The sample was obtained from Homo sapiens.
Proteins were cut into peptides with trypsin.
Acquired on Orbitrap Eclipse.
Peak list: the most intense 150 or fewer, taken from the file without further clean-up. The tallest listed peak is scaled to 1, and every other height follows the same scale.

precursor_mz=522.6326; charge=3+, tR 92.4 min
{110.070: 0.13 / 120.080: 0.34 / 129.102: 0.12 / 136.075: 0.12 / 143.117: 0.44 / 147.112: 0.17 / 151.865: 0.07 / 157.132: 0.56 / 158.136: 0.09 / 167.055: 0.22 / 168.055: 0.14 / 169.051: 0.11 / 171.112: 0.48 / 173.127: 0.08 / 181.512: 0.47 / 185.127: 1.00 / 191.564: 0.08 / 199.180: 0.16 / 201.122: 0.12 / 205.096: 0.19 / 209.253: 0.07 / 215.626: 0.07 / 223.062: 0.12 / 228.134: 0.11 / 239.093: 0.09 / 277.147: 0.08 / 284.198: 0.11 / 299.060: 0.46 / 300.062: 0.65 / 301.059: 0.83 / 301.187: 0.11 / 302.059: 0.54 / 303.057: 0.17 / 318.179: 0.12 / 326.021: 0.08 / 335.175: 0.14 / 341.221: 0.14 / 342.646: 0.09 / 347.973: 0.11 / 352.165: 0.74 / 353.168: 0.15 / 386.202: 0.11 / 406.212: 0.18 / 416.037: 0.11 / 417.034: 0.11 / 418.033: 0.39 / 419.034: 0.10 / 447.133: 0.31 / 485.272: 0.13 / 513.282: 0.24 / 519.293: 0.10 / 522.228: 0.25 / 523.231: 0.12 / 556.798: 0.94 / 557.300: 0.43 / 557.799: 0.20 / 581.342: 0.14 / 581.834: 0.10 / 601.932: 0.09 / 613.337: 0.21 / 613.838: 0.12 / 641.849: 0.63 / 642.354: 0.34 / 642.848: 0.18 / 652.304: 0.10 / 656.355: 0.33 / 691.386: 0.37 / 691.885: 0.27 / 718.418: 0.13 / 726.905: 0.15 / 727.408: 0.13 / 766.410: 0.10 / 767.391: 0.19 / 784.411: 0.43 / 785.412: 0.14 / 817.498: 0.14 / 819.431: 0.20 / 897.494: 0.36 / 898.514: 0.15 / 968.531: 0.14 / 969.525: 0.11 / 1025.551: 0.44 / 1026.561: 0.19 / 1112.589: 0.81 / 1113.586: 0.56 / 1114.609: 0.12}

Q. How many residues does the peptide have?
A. 16 amino acid residues.

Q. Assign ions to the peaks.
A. y1 +K (147.112); y3 +GM (335.175); y4 +A (406.212); y5 +L (519.293); y6 +H (656.355); y7 +Q (784.411); y8 +I (897.494); y9 +A (968.531); y10 +G (1025.551); y10++ (513.282); y11 +S (1112.589); y11++ (556.798); y12++ +I (613.337); y13++ +G (641.849); y14++ +V (691.386); y15++ +A (726.905); b2 +IA (185.127); b3 +V (284.198); b4 +G (341.221); y1-H2O (129.102); y7-NH3 (767.391); a2 (157.132); AV-CO internal (143.117); AV internal (171.112); IS-CO internal (173.127); IS internal (201.122); AVG internal (228.134); imm. H (110.070); a2 isotope (158.136); y11++ isotope (557.300); y11++ 2nd isotope (557.799); y12++ isotope (613.838); y13++ isotope (642.354); y14++ isotope (691.885); y15++ isotope (727.408); y7 isotope (785.412); y10 isotope (1026.561); y11 isotope (1113.586)

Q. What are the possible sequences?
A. IAVGISGAIQHLAGMK
Estimated confidence: 0.99

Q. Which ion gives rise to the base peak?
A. What appears at m/z 185.127 is b2, namely the first 2 residues (IA), charge 1+.

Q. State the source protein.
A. Electron transfer flavoprotein subunit alpha, mitochondrial (ETFA, P13804), residues 276 to 291.

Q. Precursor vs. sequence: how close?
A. The calculated m/z equals 522.6326; accordingly, the error equals 0.0 ppm.

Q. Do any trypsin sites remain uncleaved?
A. It has none.